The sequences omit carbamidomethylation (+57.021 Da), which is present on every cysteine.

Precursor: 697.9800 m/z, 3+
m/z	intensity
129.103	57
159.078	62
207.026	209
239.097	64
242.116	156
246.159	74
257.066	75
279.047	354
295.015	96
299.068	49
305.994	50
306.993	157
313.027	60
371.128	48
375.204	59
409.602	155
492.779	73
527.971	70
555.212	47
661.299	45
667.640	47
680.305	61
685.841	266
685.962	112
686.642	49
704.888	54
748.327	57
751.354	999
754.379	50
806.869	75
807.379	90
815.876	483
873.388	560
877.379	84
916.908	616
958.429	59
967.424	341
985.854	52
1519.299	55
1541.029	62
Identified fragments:
159.078	b(2)
242.116	b(3)-H2O
246.159	y(2)
375.204	y(3)
661.299	y(6)
748.327	y(7)
751.354	y(13)++
754.379	internal-PERIEE
806.869	y(14)-H2O++
815.876	y(14)++
873.388	y(15)++
877.379	y(8)
916.908	y(16)++
958.429	y(17)-H2O++
967.424	y(17)++
Peptide candidates:
1. GTTSDEPERIEESGNDEAR (prob. 99%)
Modifications: none | Calculated monoisotopic mass: 2090.8988 Da | Error: +9.2 ppm | Matched intensity: 61% | Protein: SWI/SNF complex subunit SMARCC2 (SMARCC2, Q8TAQ2) | Species: Homo sapiens | Order taken from the database: G1-T2, P7-E11, G14-D16, A18-R19

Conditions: Organism: Homo sapiens. Dissociation method: HCD.